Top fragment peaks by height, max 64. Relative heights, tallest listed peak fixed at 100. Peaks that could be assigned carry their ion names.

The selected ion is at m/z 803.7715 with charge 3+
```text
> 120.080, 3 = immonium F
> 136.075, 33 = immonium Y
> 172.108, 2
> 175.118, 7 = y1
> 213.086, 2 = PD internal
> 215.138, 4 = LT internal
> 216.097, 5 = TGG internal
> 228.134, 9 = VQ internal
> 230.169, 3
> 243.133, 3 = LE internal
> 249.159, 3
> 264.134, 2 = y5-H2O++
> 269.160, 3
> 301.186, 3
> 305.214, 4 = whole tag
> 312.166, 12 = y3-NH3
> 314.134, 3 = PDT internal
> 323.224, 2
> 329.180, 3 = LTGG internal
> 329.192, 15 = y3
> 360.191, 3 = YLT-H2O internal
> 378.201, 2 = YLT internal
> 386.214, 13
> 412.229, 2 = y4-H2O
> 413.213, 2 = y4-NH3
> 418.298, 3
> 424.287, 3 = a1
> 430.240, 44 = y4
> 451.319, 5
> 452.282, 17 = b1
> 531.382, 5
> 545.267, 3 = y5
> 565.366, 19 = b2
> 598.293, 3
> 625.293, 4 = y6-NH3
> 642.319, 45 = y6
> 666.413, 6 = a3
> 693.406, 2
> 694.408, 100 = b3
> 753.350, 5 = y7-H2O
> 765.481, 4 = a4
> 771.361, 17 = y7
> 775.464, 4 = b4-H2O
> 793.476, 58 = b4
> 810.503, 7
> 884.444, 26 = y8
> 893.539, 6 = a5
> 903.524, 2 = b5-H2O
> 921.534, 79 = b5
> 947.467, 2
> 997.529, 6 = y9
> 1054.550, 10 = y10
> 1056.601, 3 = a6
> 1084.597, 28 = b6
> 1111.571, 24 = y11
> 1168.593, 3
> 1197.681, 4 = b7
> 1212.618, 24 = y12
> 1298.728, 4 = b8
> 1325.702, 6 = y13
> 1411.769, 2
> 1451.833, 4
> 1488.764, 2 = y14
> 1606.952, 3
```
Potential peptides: {"[TMTpro]-FLEVQYLTGGLIEPDTPGR": 0.99}
Mods: a TMTpro tag on the N-terminus
Theoretical neutral mass: 2408.2912 Da
Share of listed intensity explained: 91%
Bonds covered: 17 of 18
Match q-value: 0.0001
Residues whose order the peaks leave open: P17-G18

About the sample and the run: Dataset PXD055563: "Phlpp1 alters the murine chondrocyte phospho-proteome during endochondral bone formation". Biological source: Mus musculus. The sample: material: chondrocytes; extract: total protein (unenriched); fraction: 11. The peptides result from digestion with trypsin. Measurements were performed with Orbitrap Fusion Lumos as the instrument.